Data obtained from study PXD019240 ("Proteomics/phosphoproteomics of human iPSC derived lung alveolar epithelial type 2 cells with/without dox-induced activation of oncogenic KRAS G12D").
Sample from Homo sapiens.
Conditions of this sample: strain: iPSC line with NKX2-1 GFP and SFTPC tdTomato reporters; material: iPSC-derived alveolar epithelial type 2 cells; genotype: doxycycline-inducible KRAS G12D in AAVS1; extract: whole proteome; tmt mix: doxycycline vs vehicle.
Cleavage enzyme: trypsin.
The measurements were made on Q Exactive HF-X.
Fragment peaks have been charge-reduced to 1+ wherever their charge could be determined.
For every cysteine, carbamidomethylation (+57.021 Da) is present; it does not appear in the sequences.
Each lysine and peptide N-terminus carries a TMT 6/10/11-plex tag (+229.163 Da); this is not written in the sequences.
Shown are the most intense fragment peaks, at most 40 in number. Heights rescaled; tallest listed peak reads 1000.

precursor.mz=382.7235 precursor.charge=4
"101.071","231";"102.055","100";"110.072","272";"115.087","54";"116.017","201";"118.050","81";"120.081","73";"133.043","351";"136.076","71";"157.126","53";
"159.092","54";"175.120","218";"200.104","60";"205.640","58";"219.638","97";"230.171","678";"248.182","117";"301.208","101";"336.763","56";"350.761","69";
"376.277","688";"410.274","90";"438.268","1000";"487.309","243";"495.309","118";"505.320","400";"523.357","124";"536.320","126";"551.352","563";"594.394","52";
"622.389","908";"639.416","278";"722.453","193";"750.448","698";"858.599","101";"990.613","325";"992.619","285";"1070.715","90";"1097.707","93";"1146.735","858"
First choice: AHIAQLCEK
Probability correct: 99%
Other candidates: none close
Mods: only the fixed ones; Molecular formula: C61[13C]8H116N16[15N]2O18S; Theoretical neutral mass: 1526.8645 Da; Cleavages seen: 7 of 8; Order not fixed by the main ion series: L6-C7
Marked peaks:
* 438.268 = b(2)
* 622.389 = b(4)
* 750.448 = b(5)
* 376.277 = y(1)
* 230.171 = intact tag
* 551.352 = b(3)
* 505.320 = y(2)
* 133.043 = C(cam) immonium
* 110.072 = H immonium
* 487.309 = y(2)-H2O
* 101.071 = Q immonium
* 722.453 = a(5)
* 523.357 = a(3)
* 301.208 = b(1)
* 102.055 = E immonium
* 219.638 = b(2)²⁺
* 410.274 = a(2)
* 200.104 = int(AQ)
* 594.394 = a(4)